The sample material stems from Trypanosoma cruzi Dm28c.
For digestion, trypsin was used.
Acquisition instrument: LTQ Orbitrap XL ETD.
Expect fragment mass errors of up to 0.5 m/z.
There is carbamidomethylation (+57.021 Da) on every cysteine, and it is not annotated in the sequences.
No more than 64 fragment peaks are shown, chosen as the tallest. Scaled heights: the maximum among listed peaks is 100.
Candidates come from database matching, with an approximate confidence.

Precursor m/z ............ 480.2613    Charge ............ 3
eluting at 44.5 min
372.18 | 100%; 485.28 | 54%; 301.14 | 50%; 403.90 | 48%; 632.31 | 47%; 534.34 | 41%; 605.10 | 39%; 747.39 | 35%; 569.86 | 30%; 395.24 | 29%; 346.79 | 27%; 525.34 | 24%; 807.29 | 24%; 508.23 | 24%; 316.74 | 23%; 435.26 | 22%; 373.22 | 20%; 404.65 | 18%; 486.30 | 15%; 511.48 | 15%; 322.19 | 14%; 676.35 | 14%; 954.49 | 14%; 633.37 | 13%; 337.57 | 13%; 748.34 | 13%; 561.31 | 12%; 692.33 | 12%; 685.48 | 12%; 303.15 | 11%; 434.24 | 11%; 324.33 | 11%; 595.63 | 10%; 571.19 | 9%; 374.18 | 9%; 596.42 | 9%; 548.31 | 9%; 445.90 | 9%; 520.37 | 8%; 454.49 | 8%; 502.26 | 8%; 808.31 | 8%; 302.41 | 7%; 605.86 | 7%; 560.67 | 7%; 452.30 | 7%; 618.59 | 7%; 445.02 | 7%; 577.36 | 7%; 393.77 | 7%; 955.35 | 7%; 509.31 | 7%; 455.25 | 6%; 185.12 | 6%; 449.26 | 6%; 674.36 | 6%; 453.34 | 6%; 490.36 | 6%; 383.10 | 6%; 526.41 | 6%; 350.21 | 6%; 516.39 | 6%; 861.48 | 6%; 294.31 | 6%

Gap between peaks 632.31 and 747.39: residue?
The residue mass of aspartate (D) is 115.03, which matches the gap of 115.08.

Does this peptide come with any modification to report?
None.

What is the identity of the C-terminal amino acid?
Lysine (K).

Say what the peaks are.
185.12 (a2), 301.14 (y3), 303.15 (b6^2), 316.74 (y6^2), 322.19 (a3), 346.79 (b7^2), 350.21 (b3), 372.18 (y4), 373.22 (y4 isotope), 395.24 (b8-H2O^2), 485.28 (y5), 486.30 (y5 isotope), 508.23 (b5), 509.31 (b5 isotope), 525.34 (b10-H2O^2), 534.34 (b10^2), 569.86 (b11^2), 632.31 (y6), 633.37 (y6 isotope), 674.36 (b7-H2O), 692.33 (b7), 747.39 (y7), 748.34 (y7 isotope), 807.29 (b8), 808.31 (b8 isotope), 954.49 (b9), 955.35 (b9 isotope)

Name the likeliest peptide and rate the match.
IVHASPSDFLAGPK, very high, 99%

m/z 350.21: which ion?
The peak at m/z 350.21 belongs to b3, i.e. the first 3 residues (IVH), charge 1+.

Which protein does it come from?
Flagellum targeting protein kharon1 (TCDM_03483, V5B3K7), residues 73 to 86.

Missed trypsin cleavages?
Zero missed sites.